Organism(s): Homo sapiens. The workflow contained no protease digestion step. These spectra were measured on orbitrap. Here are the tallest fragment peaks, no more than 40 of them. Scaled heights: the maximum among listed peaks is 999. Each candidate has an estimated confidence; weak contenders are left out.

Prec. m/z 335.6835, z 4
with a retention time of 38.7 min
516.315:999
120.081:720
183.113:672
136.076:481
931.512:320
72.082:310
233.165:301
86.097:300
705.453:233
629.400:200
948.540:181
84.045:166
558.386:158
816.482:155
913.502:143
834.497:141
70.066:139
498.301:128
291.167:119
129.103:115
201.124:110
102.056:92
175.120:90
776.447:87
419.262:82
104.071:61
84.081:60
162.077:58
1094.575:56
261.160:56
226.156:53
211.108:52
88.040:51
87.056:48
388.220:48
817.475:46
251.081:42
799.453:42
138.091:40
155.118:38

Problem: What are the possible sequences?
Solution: EVYNEFVRKR, secure

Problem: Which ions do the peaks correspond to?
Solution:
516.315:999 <?>
120.081:720 <Imm-F>
183.113:672 <?>
136.076:481 <Imm-Y>
931.512:320 <y7-NH3>
72.082:310 <Imm-V>
233.165:301 <?>
86.097:300 <?>
705.453:233 <y5>
629.400:200 <?>
948.540:181 <y7>
84.045:166 <Imm-E-H2O>
558.386:158 <y4>
816.482:155 <y6-H2O>
913.502:143 <?>
834.497:141 <y6>
70.066:139 <?>
498.301:128 <?>
291.167:119 <?>
129.103:115 <?>
201.124:110 <a2>
102.056:92 <a1>
175.120:90 <y1>
776.447:87 <?>
419.262:82 <?>
104.071:61 <?>
84.081:60 <Imm-K-NH3>
162.077:58 <?>
1094.575:56 <y8-NH3>
261.160:56 <?>
226.156:53 <?>
211.108:52 <b2-H2O>
88.040:51 <?>
87.056:48 <Imm-N>
388.220:48 <?>
817.475:46 <y6-NH3>
251.081:42 <?>
799.453:42 <?>
138.091:40 <?>
155.118:38 <?>